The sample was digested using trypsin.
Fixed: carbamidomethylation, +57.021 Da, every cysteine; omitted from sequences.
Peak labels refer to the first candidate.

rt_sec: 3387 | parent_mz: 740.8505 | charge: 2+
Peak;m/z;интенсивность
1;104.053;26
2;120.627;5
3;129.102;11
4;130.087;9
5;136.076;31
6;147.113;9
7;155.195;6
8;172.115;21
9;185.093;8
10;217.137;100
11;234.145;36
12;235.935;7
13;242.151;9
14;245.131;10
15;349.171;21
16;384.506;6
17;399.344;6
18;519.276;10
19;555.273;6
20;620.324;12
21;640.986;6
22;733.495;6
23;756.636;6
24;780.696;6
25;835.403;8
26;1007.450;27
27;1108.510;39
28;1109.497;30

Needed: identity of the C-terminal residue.
K = lysine.

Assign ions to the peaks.
147.113  y1 +K
234.145  y2 +S
349.171  y3 +D
519.276  y5 +GL
620.324  y6 +T
1108.510  y11
245.131  b2 +ML
129.102  y1-H2O
130.087  y1-NH3
217.137  a2
242.151  internal LQ
104.053  immonium M

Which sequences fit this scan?
MLQTGDNTTGLDSK - 0.99

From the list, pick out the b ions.
b2.